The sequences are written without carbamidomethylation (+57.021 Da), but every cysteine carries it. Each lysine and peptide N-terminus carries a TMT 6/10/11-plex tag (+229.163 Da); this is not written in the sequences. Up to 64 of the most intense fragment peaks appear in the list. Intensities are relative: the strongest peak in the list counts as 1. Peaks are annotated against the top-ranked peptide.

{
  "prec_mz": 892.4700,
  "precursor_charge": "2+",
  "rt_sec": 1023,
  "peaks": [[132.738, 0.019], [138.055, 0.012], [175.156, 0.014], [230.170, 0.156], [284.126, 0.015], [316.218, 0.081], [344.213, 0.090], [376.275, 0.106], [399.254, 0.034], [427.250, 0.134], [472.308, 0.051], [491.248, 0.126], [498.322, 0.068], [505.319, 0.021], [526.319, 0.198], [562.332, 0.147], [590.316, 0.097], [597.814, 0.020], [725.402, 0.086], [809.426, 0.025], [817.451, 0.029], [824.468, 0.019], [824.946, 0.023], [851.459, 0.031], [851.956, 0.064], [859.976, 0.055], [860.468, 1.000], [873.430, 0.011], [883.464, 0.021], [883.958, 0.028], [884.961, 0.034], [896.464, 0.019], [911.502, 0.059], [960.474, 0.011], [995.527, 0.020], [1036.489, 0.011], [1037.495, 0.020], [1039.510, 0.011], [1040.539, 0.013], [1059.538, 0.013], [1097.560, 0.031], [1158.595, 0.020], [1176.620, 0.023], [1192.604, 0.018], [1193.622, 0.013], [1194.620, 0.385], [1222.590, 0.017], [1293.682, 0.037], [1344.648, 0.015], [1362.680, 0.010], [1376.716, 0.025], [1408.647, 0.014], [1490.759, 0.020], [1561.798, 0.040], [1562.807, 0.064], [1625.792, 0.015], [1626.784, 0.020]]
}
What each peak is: y1 (376.275), y2 (505.319), y3 (562.332), y4 (725.402), y5 (824.468), y6 (911.502), y7 (1040.539), y8 (1097.560), y9 (1194.620), y9^2 (597.814), y10 (1293.682), b1 (344.213), b2 (491.248), b3 (590.316), b6 (873.430), b7 (960.474), b8 (1059.538), b9 (1222.590), b11 (1408.647), y9-18 (1176.620), y11-64 (1376.716), b2-64 (427.250), b3-64 (526.319), b7-64 (896.464), b9-64 (1158.595), a1 (316.218), parent-64^2 (860.468), parent-18^2 (883.464), parent-17^2 (883.958), int(PGE) (284.126), tag ion (230.170)
Best candidate: NM[Oxidation]VPGESVYGEK (confident, 99%)
Formula: C72[13C]8H128N16[15N]2O25S | Mass error: +1.5 ppm | Explained intensity: 80% | Backbone bonds with an ion: 11 of 11 | From protein: rRNA 2'-O-methyltransferase fibrillarin (A0A8V0X119) | Position in protein: 72-83 | Protein's organism: Gallus gallus | Observed mass: 1782.925 Da | Residues the ladder does not order: none

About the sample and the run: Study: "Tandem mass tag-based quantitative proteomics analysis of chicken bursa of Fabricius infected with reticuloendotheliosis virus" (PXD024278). Sample source (organism): Gallus gallus. Sample details: strain: specific-pathogen-free chicken; material: bursa of Fabricius; fraction: 5. Digested with trypsin. Run on Q Exactive Plus, fragmented with HCD.